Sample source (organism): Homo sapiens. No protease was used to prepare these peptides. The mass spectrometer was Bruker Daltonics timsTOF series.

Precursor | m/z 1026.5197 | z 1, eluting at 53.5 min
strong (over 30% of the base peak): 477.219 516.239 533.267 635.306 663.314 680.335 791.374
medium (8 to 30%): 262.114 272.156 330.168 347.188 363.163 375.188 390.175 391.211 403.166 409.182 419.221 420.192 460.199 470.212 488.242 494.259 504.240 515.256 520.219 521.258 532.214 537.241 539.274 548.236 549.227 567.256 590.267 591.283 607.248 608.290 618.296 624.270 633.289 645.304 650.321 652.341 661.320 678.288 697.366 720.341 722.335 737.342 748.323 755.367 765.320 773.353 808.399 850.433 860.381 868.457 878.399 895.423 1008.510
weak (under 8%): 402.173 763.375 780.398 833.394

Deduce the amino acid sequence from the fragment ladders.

Precursor (1+) at m/z 1026.5197: neutral mass 1025.512 Da.

y-ion ladder, read starting at the C-terminus, from H2O plus a proton (19.018):
y(n) 347.188: +328.170 = an unassigned stretch
y(n) 494.259: +147.071 = F
y(n) 608.290: +114.031 = N
y(n) 755.367: +147.077 = F
y(n) 868.457: +113.090 = L/I
Spacing between the final y ion and MH+: 158.06 = a gap consistent with A + S, or G + T

b-ion series, N-terminus onward, starting at 1.007 (a proton):
b(n) 272.156: +271.149 = an unassigned stretch
b(n) 419.221: +147.065 = F
b(n) 533.267: +114.046 = N
b(n) 680.335: +147.068 = F
b(n) 808.399: +128.064 = Q
b(n) 895.423: +87.024 = S
The gap from the last b ion to the whole peptide (MH+, less water) is 113.09, which corresponds to L/I

Sequence with mass gaps: [gap 158.06]LFNFQSL. Leu and Ile weigh the same, so both are written L.

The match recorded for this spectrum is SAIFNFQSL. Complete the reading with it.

- SA: calculated 158.069, observed 158.06
Calculated mass 1025.518 Da; observed 1025.512 Da.

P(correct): 0.99
Assignments: 347.19 y3, 494.26 y4, 608.29 y5, 755.37 y6, 868.46 y7, 272.16 b3, 419.22 b4, 533.27 b5, 680.34 b6, 808.40 b7, 895.42 b8, 477.22 y4-17, 591.28 y5-17, 737.34 y6-18, 850.43 y7-18, 515.26 b5-18, 516.24 b5-17, 663.31 b6-17, 791.37 b7-17, 878.40 b8-17, 652.34 a6, 780.40 a7, 1008.51 precursor-18, 262.11 int. FN, 363.16 int. FQS, 390.18 int. NFQ, 409.18 int. FNF, 537.24 int. FNFQ